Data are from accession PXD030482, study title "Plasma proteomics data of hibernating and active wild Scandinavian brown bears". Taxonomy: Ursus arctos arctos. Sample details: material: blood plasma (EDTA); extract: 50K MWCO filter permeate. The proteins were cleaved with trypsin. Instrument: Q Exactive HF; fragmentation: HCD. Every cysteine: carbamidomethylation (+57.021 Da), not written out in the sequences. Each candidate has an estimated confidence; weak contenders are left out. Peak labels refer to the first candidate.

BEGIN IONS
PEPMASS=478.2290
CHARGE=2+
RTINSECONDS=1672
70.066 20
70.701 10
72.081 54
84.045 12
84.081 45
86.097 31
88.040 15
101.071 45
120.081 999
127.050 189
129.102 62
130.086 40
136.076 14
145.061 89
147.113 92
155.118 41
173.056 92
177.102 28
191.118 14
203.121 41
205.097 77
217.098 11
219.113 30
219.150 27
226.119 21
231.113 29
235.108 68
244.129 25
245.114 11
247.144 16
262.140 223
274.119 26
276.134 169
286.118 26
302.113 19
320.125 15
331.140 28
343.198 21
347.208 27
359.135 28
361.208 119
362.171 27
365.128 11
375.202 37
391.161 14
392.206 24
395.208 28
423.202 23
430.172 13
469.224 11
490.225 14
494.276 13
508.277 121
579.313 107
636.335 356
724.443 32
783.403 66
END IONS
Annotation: imm F 120.08, y6 636.34, y2 262.14, int. FGA 276.13, y4 508.28, y3 361.21, y5 579.31, y1 147.11, b2 173.06, a2 145.06, int. FG 205.10, y7 783.40, y1-H2O 129.10, imm V 72.08, imm K-NH3 84.08, y1-NH3 130.09, int. GAFV 375.20, int. AF 219.11, int. FG-CO 177.10, b4-H2O 359.14, int. FVD 362.17, int. FV-CO 219.15, y2-H2O 244.13, y7++ 392.21, int. FGAF 423.20, y3-H2O 343.20, b3-H2O 302.11, int. FV 247.14, b3 320.13, imm D 88.04, int. AF-CO 191.12, int. DFGA 391.16, b5-H2O 430.17, precursor-H2O++ 469.22, y2-NH3 245.11
Match: GDFGAFVDK 99%
Mass error: -1.3 ppm; Share of listed intensity explained: 81%; Bond coverage: 7 of 8; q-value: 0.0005; Observed mass: 954.443 Da; Cleavage: one end was not made by the enzyme; Order taken from the database: G1-D2